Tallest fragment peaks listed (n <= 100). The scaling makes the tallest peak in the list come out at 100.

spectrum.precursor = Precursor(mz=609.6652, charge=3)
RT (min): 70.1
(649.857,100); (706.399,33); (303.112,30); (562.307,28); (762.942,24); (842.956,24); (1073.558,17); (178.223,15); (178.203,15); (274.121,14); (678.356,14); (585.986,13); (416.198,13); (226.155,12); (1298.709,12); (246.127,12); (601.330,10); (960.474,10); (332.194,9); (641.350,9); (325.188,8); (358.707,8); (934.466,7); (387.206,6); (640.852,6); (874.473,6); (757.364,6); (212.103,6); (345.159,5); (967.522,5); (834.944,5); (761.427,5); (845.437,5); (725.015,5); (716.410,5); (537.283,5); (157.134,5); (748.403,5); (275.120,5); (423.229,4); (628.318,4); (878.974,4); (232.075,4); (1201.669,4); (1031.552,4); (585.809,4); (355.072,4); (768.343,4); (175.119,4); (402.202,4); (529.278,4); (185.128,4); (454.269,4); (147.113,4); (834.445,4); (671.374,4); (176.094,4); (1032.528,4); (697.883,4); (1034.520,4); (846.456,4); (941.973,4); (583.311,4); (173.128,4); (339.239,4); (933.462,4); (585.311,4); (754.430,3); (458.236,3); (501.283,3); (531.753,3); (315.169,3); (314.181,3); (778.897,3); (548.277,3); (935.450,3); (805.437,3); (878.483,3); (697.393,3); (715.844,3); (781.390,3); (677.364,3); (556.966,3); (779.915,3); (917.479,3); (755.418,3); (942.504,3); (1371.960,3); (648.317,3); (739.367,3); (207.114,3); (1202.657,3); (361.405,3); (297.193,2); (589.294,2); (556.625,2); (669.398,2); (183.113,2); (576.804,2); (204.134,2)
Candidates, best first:
1) AAC(cam)LLPKLDELRDQGK | almost certain
Modified residues: carbamidomethylation on C3 | Molecular formula: C78H135N23O25S | Cleavages seen: 13 of 15 | Observed mass: 1825.974 Da | Residues the ladder does not order: L11-D13
Matched peaks: y(1) = 147.113; y(2) = 204.134; int. PK = 226.155; int. AC(cam) = 232.075; int. C(cam)L-CO = 246.127; int. C(cam)L = 274.121; a(3) = 275.120; b(3) = 303.112; y(3)-H2O = 314.181; y(3)-NH3 = 315.169; y(3) = 332.194; int. LPK = 339.239; int. AC(cam)L = 345.159; y(6)²⁺ = 358.707; int. C(cam)LL = 387.206; b(4) = 416.198; y(7)²⁺ = 423.229; int. PKLD = 454.269; a(5) = 501.283; b(5) = 529.278; y(9)²⁺ = 537.283; y(14)³⁺ = 562.307; int. PKLDE = 583.311; y(5)-H2O = 585.311; y(15)³⁺ = 585.986; y(10)²⁺ = 601.330; y(11)-H2O²⁺ = 640.852; y(11)-NH3²⁺ = 641.350; y(11)²⁺ = 649.857; y(12)-H2O²⁺ = 697.393; y(12)-NH3²⁺ = 697.883; y(12)²⁺ = 706.399; y(6) = 716.410; b(13)²⁺ = 748.403; b(7) = 754.430; y(13)²⁺ = 762.942; y(14)-NH3²⁺ = 834.445; y(14)-NH3²⁺ M+1 = 834.944; y(14)²⁺ = 842.956; y(15)²⁺ = 878.483; y(8) = 960.474; y(9) = 1073.558; y(11) = 1298.709

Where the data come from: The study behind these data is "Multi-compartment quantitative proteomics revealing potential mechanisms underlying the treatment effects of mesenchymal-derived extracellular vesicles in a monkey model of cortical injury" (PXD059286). Organism of origin: Macaca mulatta. Recorded for this sample: material: depleted plasma; health: cortical injury of primary motor cortex; time: 14 days after injury (before second infusion). Proteolysis was carried out with trypsin. Recorded with HCD fragmentation (instrument: Orbitrap Fusion Lumos).